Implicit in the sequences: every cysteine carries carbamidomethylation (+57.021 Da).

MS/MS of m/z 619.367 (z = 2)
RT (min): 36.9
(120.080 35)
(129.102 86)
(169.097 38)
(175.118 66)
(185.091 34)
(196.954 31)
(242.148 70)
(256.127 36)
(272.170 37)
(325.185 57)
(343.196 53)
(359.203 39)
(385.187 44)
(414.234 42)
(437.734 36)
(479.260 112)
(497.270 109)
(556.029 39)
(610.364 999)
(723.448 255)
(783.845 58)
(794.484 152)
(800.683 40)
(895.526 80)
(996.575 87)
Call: GALTTALPAPAVR (near certain)
Molecular formula: C55H96N16O16
Calculated monoisotopic mass: 1236.7190 Da
Explained intensity: 75%
Protein match: 2,4-dienoyl-coA reductase (MSMEG_5124, A0R2I2)
Neutral mass: 1236.719 Da
Peaks accounted for: 169.097: int(PA); 175.118: y1; 242.148: b3; 325.185: b4-18; 343.196: b4; 497.270: b6-18; 610.364: y6; 723.448: y7; 794.484: y8; 895.526: y9; 996.575: y10

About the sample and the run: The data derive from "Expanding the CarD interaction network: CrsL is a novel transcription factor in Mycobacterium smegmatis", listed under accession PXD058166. Derived from Mycolicibacterium smegmatis. The sample: material: cells; genotype: CarD-FLAG; treatment: anhydrotetracycline induction; dose: 1 ng/mL anhydrotetracycline; time: stationary phase (24 h); medium: Middlebrook 7H9 with 0.2% glycerol and 0.05% Tween 80; extract: anti-FLAG immunoprecipitation eluate. Enzymatic digestion was performed using trypsin. Instrument: Orbitrap Fusion Lumos; fragmentation: HCD.